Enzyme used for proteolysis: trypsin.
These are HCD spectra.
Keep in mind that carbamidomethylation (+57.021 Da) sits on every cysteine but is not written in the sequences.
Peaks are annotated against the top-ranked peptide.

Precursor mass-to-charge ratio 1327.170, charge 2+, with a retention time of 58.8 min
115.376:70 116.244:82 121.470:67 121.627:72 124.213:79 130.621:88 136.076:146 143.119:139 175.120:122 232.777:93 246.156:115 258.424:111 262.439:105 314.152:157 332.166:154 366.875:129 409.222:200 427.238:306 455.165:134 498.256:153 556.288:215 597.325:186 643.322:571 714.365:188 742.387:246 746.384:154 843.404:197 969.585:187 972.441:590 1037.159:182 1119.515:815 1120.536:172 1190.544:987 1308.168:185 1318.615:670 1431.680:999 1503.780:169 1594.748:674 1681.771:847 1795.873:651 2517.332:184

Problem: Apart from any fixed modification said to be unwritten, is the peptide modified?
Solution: No, none to report.

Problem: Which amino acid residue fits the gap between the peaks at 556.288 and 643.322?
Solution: The gap comes to 87.034. The residue that fits is serine (S), residue mass 87.032.

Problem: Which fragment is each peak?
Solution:
y12 1431.680
y10 1190.544
y14 1681.771
y9 1119.515
y13 1594.748
y11 1318.615
y8 972.441
y5 643.322
b4-H2O 427.238
b7-H2O 742.387
y4 556.288
y3 409.222
y7 843.404
y6 714.365
b3-H2O 314.152
b3 332.166
immonium Y 136.076
y1 175.120
y2 246.156

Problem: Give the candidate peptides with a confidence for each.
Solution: MLSIVSEVLSYLQAFEEASFYAR (0.99)